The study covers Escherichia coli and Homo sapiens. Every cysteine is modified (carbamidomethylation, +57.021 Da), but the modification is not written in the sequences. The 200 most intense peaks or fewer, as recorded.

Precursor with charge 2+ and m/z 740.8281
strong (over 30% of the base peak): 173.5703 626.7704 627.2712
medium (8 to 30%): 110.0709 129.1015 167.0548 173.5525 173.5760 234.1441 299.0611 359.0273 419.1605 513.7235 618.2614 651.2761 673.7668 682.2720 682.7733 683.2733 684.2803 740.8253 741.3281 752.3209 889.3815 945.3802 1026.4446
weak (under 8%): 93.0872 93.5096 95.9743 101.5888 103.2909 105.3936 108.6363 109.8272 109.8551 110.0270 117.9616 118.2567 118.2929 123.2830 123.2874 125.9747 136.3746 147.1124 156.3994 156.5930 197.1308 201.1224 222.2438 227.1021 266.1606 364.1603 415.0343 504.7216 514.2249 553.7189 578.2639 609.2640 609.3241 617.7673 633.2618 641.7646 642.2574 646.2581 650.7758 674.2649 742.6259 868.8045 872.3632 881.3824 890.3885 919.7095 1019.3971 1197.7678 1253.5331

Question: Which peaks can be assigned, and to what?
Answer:
147.1124: y1
234.1441: y2
651.2761: y5
752.3209: y6
889.3815: y7
1026.4446: y8
513.7235: y8^2+
626.7704: y10^2+
129.1015: y1-18
633.2618: y5-18
504.7216: y8-18^2+
617.7673: y10-18^2+
618.2614: y10-17^2+
201.1224: a2
740.8253: precursor^2+
364.1603: internal PEH
110.0709: H immonium
514.2249: y8^2+ isotope
627.2712: y10^2+ isotope
741.3281: precursor^2+ isotope
890.3885: y7 isotope

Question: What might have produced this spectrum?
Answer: IDPEHHTCQESK
Certainty: secure
Other possibilities: n/a